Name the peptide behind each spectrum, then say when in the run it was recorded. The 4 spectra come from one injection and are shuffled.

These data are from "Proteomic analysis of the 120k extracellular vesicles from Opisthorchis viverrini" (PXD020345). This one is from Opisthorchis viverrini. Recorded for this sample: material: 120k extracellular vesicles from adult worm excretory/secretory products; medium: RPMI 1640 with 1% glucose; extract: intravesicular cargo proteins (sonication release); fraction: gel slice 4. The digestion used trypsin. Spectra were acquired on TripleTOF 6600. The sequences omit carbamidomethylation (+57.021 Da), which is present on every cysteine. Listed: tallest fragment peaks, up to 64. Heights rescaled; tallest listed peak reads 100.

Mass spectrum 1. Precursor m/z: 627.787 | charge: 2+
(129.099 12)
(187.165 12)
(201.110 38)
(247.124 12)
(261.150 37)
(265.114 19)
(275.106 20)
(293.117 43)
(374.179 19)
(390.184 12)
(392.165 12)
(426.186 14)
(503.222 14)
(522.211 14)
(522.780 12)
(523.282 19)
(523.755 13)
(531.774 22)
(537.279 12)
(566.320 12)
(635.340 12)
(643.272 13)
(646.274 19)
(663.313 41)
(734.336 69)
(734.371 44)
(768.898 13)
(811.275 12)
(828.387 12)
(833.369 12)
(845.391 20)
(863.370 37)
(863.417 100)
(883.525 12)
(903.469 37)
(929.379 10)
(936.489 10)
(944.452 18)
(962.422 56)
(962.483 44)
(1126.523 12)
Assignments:
* 129.099 = y1-H2O
* 261.150 = y2
* 265.114 = a2
* 275.106 = b2-H2O
* 293.117 = b2
* 374.179 = b3-H2O
* 390.184 = y3
* 392.165 = b3
* 503.222 = b4-H2O
* 646.274 = y5-NH3
* 663.313 = y5
* 734.336 = y6
* 845.391 = y7-H2O
* 863.370 = y7
* 944.452 = y8-H2O
* 962.483 = y8
Peptide call: EYVEACLENK (0.99)
Retention time: 18.7 min

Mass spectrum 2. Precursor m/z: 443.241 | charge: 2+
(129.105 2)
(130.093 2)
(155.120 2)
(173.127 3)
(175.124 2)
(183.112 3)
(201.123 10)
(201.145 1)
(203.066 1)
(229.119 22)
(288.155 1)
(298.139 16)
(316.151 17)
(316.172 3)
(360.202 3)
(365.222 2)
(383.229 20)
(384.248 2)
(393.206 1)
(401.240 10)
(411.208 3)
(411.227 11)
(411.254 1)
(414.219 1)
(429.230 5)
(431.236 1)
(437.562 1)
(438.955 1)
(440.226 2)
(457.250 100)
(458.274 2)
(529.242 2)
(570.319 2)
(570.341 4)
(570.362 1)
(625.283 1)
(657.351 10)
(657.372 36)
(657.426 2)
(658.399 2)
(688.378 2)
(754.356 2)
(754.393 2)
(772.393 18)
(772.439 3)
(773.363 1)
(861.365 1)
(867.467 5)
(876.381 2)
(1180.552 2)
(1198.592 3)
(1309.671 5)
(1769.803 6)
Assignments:
* 175.124 = y1
* 201.123 = a2
* 203.066 = internal DS
* 229.119 = b2
* 288.155 = a3
* 298.139 = b3-H2O
* 316.151 = b3
* 360.202 = y3
* 401.240 = a4
* 411.227 = b4-H2O
* 429.230 = b4
* 440.226 = y4-NH3
* 457.250 = y4
* 570.341 = y5
* 657.372 = y6
* 754.393 = y7-H2O
* 772.393 = y7
Peptide call: LDSIPGQR (0.99)
Retention time: 15.4 min

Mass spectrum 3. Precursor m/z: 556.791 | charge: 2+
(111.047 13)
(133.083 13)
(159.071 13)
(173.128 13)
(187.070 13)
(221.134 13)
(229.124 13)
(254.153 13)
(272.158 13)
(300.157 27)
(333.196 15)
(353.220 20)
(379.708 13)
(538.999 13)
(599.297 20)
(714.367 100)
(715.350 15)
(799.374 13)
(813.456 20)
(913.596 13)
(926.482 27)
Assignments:
* 159.071 = a2
* 187.070 = b2
* 229.124 = internal DL
* 272.158 = a3
* 300.157 = b3
* 333.196 = y2
* 714.367 = y5
* 813.456 = y6
* 926.482 = y7
Peptide call: ADLVYAFWK (0.99)
Retention time: 33.1 min

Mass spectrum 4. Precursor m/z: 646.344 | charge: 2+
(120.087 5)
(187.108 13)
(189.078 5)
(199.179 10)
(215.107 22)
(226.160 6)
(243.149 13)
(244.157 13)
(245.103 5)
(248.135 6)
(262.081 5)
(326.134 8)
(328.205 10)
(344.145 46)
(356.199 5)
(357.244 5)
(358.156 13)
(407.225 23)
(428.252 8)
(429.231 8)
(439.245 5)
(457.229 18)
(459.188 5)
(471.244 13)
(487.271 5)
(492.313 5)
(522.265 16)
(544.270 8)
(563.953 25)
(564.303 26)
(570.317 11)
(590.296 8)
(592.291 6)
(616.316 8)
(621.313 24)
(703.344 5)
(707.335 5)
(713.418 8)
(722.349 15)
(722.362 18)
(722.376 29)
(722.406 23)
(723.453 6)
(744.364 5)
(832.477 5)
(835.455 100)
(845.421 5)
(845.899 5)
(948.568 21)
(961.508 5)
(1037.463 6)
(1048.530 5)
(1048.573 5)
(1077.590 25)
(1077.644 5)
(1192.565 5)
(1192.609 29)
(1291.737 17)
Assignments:
* 187.108 = a2
* 215.107 = b2
* 226.160 = y2-H2O
* 244.157 = y2
* 326.134 = b3-H2O
* 344.145 = b3
* 358.156 = internal DEL
* 407.225 = y3
* 429.231 = a4
* 457.229 = b4
* 471.244 = internal DELL
* 522.265 = y4
* 570.317 = b5
* 621.313 = y5
* 722.376 = y6
* 835.455 = y7
* 948.568 = y8
* 1048.530 = b9
* 1077.590 = y9
* 1192.609 = y10
Peptide call: VDELLTVDYPK (0.99)
Retention time: 26.6 min